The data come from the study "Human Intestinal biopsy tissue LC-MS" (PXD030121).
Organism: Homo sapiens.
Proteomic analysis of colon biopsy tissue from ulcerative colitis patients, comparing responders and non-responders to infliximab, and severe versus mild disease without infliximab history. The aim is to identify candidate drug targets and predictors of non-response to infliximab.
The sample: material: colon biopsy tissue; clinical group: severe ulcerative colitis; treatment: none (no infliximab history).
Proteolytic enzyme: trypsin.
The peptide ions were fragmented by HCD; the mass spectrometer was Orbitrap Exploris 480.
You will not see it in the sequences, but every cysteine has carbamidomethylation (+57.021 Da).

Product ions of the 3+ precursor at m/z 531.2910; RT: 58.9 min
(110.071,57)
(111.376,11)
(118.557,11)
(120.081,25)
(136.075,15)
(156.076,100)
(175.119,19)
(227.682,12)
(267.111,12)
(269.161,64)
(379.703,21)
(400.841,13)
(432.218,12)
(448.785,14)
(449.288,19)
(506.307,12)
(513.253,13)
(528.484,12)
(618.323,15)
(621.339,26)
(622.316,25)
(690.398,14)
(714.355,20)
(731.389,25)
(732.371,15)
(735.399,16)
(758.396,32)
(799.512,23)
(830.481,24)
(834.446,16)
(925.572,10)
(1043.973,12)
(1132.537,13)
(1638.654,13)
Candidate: HEELILVHDFALR, firm
Bond coverage: 7 of 12; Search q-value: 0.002; Protein match: Ankyrin repeat domain-containing protein SOWAHD (SOWAHD, A6NJG2); Location: 161-173; Taxon: Homo sapiens; Observed mass: 1590.851 Da; Order taken from the database: H1-E2, E3-I5, F10-L12
Interpreted peaks:
(110.071,57) immonium H
(111.376,11) ?
(118.557,11) ?
(120.081,25) immonium F
(136.075,15) ?
(156.076,100) ?
(175.119,19) y1+
(227.682,12) ?
(267.111,12) b2+
(269.161,64) ?
(379.703,21) y6++
(400.841,13) ?
(432.218,12) ?
(448.785,14) ?
(449.288,19) ?
(506.307,12) y4+
(513.253,13) ?
(528.484,12) ?
(618.323,15) ?
(621.339,26) y5+
(622.316,25) b5+
(690.398,14) ?
(714.355,20) ?
(731.389,25) ?
(732.371,15) ?
(735.399,16) b6+
(758.396,32) y6+
(799.512,23) ?
(830.481,24) ?
(834.446,16) ?
(925.572,10) ?
(1043.973,12) ?
(1132.537,13) ?
(1638.654,13) ?